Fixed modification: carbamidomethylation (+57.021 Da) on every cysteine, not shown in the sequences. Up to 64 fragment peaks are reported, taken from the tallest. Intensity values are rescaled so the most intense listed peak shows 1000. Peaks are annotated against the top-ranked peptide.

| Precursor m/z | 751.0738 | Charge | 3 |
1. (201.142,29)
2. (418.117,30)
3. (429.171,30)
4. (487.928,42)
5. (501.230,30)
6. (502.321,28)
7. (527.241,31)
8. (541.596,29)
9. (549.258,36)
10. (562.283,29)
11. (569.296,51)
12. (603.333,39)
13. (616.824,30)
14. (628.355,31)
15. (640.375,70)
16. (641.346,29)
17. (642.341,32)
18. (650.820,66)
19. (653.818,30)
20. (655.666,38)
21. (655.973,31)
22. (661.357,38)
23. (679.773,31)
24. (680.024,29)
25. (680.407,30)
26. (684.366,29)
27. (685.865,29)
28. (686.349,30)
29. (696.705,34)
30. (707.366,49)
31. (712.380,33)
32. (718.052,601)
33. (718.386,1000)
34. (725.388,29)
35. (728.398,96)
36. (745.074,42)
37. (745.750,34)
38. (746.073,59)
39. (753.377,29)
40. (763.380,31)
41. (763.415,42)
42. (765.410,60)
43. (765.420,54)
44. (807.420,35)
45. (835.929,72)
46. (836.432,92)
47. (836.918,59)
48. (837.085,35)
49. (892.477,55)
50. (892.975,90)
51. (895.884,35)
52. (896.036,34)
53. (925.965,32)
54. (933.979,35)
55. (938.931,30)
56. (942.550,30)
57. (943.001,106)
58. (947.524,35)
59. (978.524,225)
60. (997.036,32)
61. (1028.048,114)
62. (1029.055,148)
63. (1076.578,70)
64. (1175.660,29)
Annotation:
765.410 → y(7)
569.296 → y(10)++
650.820 → y(11)++
707.366 → y(12)++
807.420 → y(14)++
835.929 → y(15)++
892.477 → y(16)++
943.001 → y(17)++
978.524 → y(18)++
1028.048 → y(19)++
1076.578 → y(20)++
718.052 → y(20)+++
933.979 → y(17)-H2O++
763.415 → b(15)-H2O++
745.074 → precursor-H2O+++
718.386 → y(20)+++ 13C
836.432 → y(15)++ 13C
892.975 → y(16)++ 13C
Candidate: VPVATIGTVLYDKEGAEFTIK (prob. 99%)
PTMs: none
Theoretical neutral mass: 2250.2148 Da
Precursor error: -6.7 ppm
Bonds covered: 11 of 20
From protein: Phenylalanine--tRNA ligase beta subunit (pheT, A0AAC9D3I0)

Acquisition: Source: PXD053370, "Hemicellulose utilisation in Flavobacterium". The sample comes from Flavobacterium sp. F52. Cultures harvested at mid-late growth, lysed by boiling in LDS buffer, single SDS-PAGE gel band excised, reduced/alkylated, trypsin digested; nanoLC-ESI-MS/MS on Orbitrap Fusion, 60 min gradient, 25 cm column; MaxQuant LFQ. Recorded for this sample: material: whole cells; medium: minimal A medium with glucose. Enzyme: trypsin. The instrument used was Orbitrap Fusion.